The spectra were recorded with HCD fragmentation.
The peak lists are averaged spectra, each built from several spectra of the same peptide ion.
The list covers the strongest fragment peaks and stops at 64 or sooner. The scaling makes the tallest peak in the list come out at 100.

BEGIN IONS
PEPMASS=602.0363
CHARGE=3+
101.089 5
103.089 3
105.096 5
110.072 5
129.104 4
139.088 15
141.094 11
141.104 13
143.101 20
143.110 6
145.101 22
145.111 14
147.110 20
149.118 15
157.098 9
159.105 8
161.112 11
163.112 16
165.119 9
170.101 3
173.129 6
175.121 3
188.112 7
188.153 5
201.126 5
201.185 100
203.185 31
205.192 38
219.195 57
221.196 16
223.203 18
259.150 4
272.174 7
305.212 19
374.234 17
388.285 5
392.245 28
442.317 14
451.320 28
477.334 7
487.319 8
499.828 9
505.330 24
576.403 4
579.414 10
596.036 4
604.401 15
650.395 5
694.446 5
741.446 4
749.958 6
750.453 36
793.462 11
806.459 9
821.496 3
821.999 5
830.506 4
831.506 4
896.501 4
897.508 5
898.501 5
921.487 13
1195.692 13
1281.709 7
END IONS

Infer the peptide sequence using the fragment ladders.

The precursor at m/z 602.0363 with charge 3+ has a neutral mass of 1803.087 Da.

b series (read from the N-terminus; start 1.007, a proton):
b1 392.245: +391.238 = S with the terminal +304.21
b2 505.330: +113.085 = L/I
b3 604.401: +99.071 = V
b5 806.459: +202.058 = a mass that would fit A + M, or C + V, or D + S
b6 921.487: +115.028 = D
MH+ less water exceeds the last b ion by 864.60, corresponding to a mass that would fit K(+304.21) + K(+304.21)

From these steps alone: [iTRAQ8plex]-SLV(202.058 Da)D(864.60 Da). Read L as L or I.

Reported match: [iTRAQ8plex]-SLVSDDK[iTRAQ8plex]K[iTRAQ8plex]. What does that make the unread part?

The gap of 202.058 is SD, calculated 202.059.
The gap of 864.60 is K[iTRAQ8plex]K[iTRAQ8plex], calculated 864.601.
The peptide's calculated mass is 1803.087 Da.

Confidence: very strong
Peak assignments: 451.320 y1, 392.245 b1, 505.330 b2, 305.212 tag ion, 604.401 b3, 442.317 y2++, 921.487 b6, 806.459 b5, 499.828 y3++, 487.319 b2-H2O, 477.334 a2, 650.395 y6++, 576.403 a3, 596.036 precursor-H2O+++